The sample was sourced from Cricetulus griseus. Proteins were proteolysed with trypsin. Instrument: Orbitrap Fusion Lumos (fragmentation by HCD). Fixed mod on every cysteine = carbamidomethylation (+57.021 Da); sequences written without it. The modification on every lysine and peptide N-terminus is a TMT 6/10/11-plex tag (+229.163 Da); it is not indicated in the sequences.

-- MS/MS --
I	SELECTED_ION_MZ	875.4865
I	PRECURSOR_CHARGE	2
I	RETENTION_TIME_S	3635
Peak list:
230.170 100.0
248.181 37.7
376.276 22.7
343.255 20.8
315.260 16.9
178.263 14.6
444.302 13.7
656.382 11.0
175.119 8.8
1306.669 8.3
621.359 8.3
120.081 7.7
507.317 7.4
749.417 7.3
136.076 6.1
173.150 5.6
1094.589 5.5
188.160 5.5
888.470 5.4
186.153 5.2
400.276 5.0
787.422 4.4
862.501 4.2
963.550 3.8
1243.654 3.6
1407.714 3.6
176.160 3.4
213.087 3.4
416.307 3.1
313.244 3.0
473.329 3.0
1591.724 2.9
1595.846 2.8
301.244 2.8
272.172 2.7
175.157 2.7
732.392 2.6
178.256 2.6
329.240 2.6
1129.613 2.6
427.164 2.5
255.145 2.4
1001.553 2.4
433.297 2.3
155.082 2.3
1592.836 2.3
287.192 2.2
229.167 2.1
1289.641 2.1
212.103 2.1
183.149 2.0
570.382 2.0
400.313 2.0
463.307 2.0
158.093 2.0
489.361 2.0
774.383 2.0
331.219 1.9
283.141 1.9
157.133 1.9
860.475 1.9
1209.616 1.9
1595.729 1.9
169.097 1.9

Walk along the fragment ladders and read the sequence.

The neutral mass calculated from the precursor m/z 875.4865 and charge 2+ is 1748.958 Da.

We read the y series from the C-terminus, starting from water plus a proton (19.018):
y1 376.276: +357.258 = K(+229.16)
y2 507.317: +131.041 = M
y3 621.359: +114.042 = N
y4 749.417: +128.058 = Q
y5 862.501: +113.084 = L/I
y6 963.550: +101.049 = T
y7 1094.589: +131.039 = M
y8 1209.616: +115.027 = D
y9 1306.669: +97.053 = P
y10 1407.714: +101.045 = T
From the final y ion to the full peptide (MH+): 342.25 = L/I with the terminal +229.16

The b ladder begins at 1.007 (a proton) and is read from the N-terminus:
b1 343.255: +342.248 = L/I with the terminal +229.16
b2 444.302: +101.047 = T
b4 656.382: +212.080 = maybe D + P; order not shown
b5 787.422: +131.040 = M
b6 888.470: +101.048 = T
b7 1001.553: +113.083 = L/I
b8 1129.613: +128.060 = Q
b9 1243.654: +114.041 = N
Subtract the last b ion from the whole peptide (MH+, less water): 488.30 = maybe K(+229.16) + M; order not shown

Calculated mass 1748.957 Da; matched peptide ITPDMTLQNMK. Caveat: nothing in these steps tells L from I.

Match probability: 0.99
Interpreted peaks: 376.276 -> y1 | 507.317 -> y2 | 621.359 -> y3 | 749.417 -> y4 | 862.501 -> y5 | 963.550 -> y6 | 1094.589 -> y7 | 1209.616 -> y8 | 1306.669 -> y9 | 1407.714 -> y10 | 343.255 -> b1 | 444.302 -> b2 | 656.382 -> b4 | 787.422 -> b5 | 888.470 -> b6 | 1001.553 -> b7 | 1129.613 -> b8 | 1243.654 -> b9 | 732.392 -> y4-NH3 | 1289.641 -> y9-NH3 | 315.260 -> a1 | 416.307 -> a2 | 860.475 -> a6 | 230.170 -> whole tag